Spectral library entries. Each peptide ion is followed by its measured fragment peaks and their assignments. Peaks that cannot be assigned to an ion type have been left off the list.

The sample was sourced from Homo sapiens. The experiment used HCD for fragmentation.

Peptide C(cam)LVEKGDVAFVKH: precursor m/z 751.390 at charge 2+
110.071 : 55 imm. H
120.081 : 14 imm. F
133.043 : 15 a1
156.077 : 100 y1
201.123 : 6 int(VE-CO)
229.118 : 6 int(VE)
246.126 : 35 a2
266.160 : 6 y2-H2O
274.122 : 33 b2
284.171 : 15 y2
373.189 : 19 b3
502.231 : 6 b4
601.336 : 6 y5
872.466 : 9 y8
972.482 : 5 b9
1000.552 : 5 y9
1119.551 : 7 b10
1129.593 : 6 y10
1218.633 : 7 b11
1228.664 : 7 y11
ID confidence: fairly confident

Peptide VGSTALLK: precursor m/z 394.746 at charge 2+
129.102 : 15 a2
130.086 : 5 y1-NH3
147.113 : 8 y1
157.097 : 14 b2
242.114 : 5 int(STA-H2O)
260.125 : 5 int(STA)
260.196 : 15 y2
286.175 : 3 int(TAL)
317.145 : 8 int(GSTA)
336.207 : 3 y7-H2O++
345.214 : 3 y7++
373.207 : 5 int(STAL)
373.279 : 8 y3
385.741 : 3 precursor-H2O++
444.318 : 9 y4
545.365 : 8 y5
632.397 : 30 y6
671.407 : 18 y7-H2O
689.418 : 100 y7
ID confidence: confident